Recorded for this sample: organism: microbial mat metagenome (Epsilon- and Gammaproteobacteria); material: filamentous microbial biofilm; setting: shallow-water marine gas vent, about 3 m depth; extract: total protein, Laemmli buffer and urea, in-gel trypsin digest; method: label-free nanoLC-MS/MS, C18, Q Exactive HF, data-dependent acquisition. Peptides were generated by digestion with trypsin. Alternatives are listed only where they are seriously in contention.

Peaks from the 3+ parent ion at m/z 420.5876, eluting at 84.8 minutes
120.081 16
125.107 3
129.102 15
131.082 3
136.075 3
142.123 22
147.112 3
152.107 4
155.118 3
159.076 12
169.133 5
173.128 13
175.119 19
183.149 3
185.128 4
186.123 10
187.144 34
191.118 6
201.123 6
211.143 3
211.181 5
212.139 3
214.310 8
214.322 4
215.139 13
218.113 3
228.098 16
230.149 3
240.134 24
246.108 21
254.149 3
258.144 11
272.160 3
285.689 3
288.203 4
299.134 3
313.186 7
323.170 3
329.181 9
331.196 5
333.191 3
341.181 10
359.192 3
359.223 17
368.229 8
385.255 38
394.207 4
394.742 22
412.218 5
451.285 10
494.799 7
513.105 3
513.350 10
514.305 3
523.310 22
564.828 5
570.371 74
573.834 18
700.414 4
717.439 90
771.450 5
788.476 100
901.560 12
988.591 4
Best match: ITGSIAFGKPLR
Certainty: near certain, 99%
Also possible: none
Modified residues: none
Theoretical neutral mass: 1258.7398 Da
Share of listed intensity explained: 86%
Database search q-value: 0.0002
Explained peaks:
120.08 imm. F
131.08 internal TG-CO
159.08 internal TG
173.13 internal SI-CO
175.12 y1
183.15 internal PL-CO
185.13 internal IA
186.12 internal GK
187.14 a2
201.12 internal SI
211.14 internal PL
215.14 b2
228.10 internal TGS-H2O
240.13 internal GSI-H2O
246.11 internal TGS
254.15 b3-H2O
258.14 internal GSI
272.16 b3
285.69 y5++
288.20 y2
329.18 internal GSIA
331.20 a4
333.19 internal FGK
341.18 b4-H2O
359.19 b4
359.22 y6++
368.23 y3-NH3
385.26 y3
394.74 y7++
451.29 y8++
494.80 y9++
513.35 y4
514.31 y10-H2O++
523.31 y10++
564.83 y11-H2O++
570.37 y5
573.83 y11++
700.41 y6-NH3
717.44 y6
771.45 y7-NH3
788.48 y7
901.56 y8
988.59 y9